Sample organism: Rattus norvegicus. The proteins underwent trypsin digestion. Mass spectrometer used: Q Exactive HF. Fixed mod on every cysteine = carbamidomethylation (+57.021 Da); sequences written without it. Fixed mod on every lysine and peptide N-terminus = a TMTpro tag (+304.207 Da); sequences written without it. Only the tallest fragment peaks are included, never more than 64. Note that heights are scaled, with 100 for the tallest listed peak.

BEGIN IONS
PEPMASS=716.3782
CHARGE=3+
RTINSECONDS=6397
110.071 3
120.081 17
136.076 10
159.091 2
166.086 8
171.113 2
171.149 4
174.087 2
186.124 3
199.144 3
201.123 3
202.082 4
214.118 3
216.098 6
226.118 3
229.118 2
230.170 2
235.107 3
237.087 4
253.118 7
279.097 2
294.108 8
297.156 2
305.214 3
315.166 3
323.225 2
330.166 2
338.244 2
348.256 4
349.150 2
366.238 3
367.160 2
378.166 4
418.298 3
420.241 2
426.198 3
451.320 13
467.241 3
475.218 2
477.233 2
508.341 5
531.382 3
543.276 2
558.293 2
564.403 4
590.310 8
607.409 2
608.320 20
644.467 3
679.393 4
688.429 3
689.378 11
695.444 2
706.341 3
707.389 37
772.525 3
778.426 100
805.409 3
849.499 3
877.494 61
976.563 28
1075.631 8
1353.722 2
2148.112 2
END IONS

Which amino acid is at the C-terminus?
F (phenylalanine).

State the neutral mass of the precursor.
The calculation (m/z − 1.00728) × 3 returns 2146.113 Da.

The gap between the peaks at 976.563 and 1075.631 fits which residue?
gap=99.068; residue=valine (V); residue mass=99.068

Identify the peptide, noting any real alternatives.
DSTVAVVVYDITNVNSF (prob. 99%)

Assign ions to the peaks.
y1 166.086, y2 253.118, y3 367.160, b1 420.241, b3 608.320, b4 707.389, b5 778.426, b6 877.494, b7 976.563, b8 1075.631, b10 1353.722, y2-H2O 235.107, y3-H2O 349.150, b3-H2O 590.310, b4-H2O 689.378, a4 679.393, a6 849.499, VA internal 171.113, VV-CO internal 171.149, NS-CO internal 174.087, NV-CO internal 186.124, VV internal 199.144, TV internal 201.123, NS internal 202.082, NV internal 214.118, TN internal 216.098, DI internal 229.118, YD internal 279.097, TNV-H2O internal 297.156, TNV internal 315.166, DIT internal 330.166, VYD internal 378.166, VVYD internal 477.233, F immonium 120.081, Y immonium 136.076, intact tag 305.214

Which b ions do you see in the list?
b1, b3, b4, b5, b6, b7, b8 and b10.

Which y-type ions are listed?
y1, y2 and y3.

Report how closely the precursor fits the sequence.
The calculated m/z is 716.3779, so the error is +0.4 ppm.

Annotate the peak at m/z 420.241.
m/z 420.241 is labelled b1, which refers to the first residue (D), charge 1+.